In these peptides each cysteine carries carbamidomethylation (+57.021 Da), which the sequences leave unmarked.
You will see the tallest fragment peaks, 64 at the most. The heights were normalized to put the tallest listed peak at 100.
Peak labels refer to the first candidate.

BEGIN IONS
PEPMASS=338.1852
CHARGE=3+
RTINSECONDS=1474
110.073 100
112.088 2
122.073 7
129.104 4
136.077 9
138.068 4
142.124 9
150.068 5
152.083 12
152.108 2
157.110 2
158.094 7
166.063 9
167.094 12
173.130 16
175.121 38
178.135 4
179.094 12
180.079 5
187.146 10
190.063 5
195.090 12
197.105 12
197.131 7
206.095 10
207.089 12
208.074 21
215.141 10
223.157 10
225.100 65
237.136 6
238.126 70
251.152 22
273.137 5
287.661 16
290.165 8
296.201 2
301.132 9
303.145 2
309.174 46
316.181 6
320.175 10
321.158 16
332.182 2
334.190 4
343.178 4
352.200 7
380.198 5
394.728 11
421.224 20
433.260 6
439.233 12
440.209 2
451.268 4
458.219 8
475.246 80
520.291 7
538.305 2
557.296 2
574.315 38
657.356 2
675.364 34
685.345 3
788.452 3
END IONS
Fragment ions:
* 110.07 = immonium H
* 475.25 = y3
* 238.13 = y3(2+)
* 225.10 = b2
* 309.17 = y7(3+)
* 175.12 = y1
* 574.32 = y4
* 675.36 = b6
* 251.15 = internal HL
* 421.22 = b4-H2O
* 287.66 = y4(2+)
* 321.16 = y2-NH3
* 439.23 = b4
* 197.11 = a2
* 207.09 = b2-H2O
* 394.73 = y6(2+)
* 215.14 = internal LT
* 187.15 = internal LT-CO
* 320.18 = b3-H2O
* 223.16 = internal HL-CO
* 136.08 = immonium Y
* 301.13 = internal HY
* 458.22 = y3-NH3
* 520.29 = b5-H2O
* 352.20 = internal HLT
* 158.09 = y1-NH3
* 197.13 = internal LT-H2O
* 237.14 = internal VH
* 273.14 = internal HY-CO
* 451.27 = internal HLTV
* 334.19 = internal HLT-H2O
* 788.45 = y6
* 157.11 = y1-H2O
* 657.36 = b6-H2O
* 332.18 = parent-H2O(3+)
* 112.09 = immonium R-NH3
* 538.31 = b5
Best candidate: SHLTVHYR [98%]
Mods: none
Chemical formula: C45H69N15O12
Monoisotopic mass: 1011.5250 Da
Explained intensity: 79%
Bonds covered: 6 of 7
Neutral mass: 1011.534 Da

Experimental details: Sample from Homo sapiens. Fragmentation was done with HCD.